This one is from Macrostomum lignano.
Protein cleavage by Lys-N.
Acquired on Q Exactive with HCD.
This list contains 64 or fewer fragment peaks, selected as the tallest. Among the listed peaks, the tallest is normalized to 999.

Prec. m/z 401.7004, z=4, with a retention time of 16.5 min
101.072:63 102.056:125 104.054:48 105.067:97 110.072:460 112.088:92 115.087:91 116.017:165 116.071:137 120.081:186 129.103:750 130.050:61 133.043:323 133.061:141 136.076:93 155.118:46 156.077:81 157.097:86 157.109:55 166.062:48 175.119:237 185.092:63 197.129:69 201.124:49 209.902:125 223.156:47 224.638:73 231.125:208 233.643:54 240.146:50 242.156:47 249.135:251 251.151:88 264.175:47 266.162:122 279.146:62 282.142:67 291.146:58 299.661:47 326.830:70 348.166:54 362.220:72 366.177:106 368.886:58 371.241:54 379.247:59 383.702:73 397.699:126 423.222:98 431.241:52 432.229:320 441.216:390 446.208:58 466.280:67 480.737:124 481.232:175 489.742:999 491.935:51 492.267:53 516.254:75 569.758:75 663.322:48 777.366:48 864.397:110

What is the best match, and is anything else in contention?
KHLSC(cam)PSNFSRRD, almost certain

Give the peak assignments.
  110.072 H immonium
  112.088 R-NH3 immonium
  120.081 F immonium
  133.043 C(cam) immonium
  157.097 PS-CO internal
  185.092 PS internal
  201.124 LS internal
  223.156 HL-CO internal
  224.638 b4-H2O(2+)
  233.643 b4(2+)
  249.135 b2-NH3
  251.151 HL internal
  266.162 b2
  326.830 y8(3+)
  362.220 b3-NH3
  379.247 b3
  397.699 y6(2+)
  441.216 y7(2+)
  446.208 PSNF internal
  466.280 b4
  480.737 y8-H2O(2+)
  481.232 y8-NH3(2+)
  489.742 y8(2+)
  516.254 y4-NH3
  569.758 y9(2+)
  663.322 y5-NH3
  777.366 y6-NH3
  864.397 y7-NH3

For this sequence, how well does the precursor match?
Against the calculated m/z of 401.6994, the error is +2.5 ppm.

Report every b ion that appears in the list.
b2, b3 and b4.

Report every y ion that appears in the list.
y6, y7, y8 and y9.

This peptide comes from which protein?
Uncharacterized protein (BOX15_Mlig016097g2, A0A267E6R9), residues 2950 to 2962 (not unique: other genes encoding it, 2).